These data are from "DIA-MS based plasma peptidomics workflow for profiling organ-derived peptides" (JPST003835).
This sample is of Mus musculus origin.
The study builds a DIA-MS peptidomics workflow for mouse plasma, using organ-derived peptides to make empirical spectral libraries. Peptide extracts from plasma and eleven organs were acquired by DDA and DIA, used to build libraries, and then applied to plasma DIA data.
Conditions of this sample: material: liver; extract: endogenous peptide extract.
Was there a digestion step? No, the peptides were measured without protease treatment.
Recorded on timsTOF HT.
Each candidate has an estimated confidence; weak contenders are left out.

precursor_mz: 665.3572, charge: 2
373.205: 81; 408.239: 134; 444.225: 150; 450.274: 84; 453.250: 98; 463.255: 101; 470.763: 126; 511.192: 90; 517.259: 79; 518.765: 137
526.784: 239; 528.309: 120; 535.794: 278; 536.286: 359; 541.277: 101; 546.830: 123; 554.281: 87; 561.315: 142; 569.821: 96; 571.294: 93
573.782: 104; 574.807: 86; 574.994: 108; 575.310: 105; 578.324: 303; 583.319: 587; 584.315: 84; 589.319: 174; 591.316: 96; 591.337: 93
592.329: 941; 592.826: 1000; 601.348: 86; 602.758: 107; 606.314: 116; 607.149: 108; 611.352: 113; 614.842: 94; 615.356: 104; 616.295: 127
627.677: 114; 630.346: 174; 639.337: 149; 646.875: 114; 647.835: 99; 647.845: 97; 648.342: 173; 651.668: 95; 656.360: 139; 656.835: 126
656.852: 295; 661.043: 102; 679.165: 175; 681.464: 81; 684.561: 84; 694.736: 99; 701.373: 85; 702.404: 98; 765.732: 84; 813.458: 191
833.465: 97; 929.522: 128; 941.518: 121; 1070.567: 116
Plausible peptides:
* ESARQKLQELQ - 98%
Modified residues: none | Chemical formula: C55H96N18O20 | Monoisotopic mass: 1328.7048 Da | Precursor mass error: -3.7 ppm | Share of listed intensity explained: 42% | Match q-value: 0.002 | Protein match: Apolipoprotein A-I (Apoa1, Q00623) | Residues: 151-161 | Protein's organism: Mus musculus | Residues the ladder does not order: E1-R4, Q5-K6
Peak annotations:
- y4, 517.26
- y5, 630.35
- b4, 444.23
- b7, 813.46
- b8, 941.52
- b9, 1070.57
- b9 2+, 535.79
- b10 2+, 592.33
- b9-H2O 2+, 526.78
- b10-H2O 2+, 583.32
- precursor-H2O 2+, 656.36
- precursor-NH3 2+, 656.85
- b10 2+ M+1, 592.83